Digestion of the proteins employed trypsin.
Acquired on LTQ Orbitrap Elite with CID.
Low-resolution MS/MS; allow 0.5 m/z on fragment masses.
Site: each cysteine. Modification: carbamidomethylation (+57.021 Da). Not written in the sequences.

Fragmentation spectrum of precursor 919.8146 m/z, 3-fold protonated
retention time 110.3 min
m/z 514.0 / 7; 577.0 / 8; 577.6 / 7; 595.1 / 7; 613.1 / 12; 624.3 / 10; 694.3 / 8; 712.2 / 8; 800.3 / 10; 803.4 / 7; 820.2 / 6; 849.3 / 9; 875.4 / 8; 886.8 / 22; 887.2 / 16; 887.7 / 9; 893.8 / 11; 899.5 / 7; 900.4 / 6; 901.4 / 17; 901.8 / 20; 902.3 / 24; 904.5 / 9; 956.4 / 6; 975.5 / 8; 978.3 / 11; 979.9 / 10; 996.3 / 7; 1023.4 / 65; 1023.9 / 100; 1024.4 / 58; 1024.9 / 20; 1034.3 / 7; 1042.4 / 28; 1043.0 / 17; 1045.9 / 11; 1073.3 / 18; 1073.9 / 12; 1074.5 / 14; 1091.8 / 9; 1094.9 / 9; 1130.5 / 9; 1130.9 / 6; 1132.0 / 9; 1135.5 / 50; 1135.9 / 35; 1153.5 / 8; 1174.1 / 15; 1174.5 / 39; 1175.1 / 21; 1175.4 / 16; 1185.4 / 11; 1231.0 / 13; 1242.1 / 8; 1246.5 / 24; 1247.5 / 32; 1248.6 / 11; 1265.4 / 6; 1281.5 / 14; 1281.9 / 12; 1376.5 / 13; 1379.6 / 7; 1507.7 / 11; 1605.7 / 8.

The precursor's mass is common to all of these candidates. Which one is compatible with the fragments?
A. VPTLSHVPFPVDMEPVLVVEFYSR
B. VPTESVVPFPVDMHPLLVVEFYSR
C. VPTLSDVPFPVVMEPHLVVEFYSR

It is C, VPTLSDVPFPVVMEPHLVVEFYSR. Per candidate, the matched b and y ions number 10 for A, 15 for B and 18 for C.

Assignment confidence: 99%
Peak identities:
- 694.3: b7-H2O
- 800.3: y6
- 803.4: y13++
- 899.5: y7
- 901.8: y15++
- 956.4: b9
- 979.9: b18++
- 1023.9: y17++
- 1073.3: y18++
- 1130.5: y19++
- 1174.5: y20++
- 1231.0: y21++
- 1246.5: y10
- 1281.5: y22++
- 1605.7: y13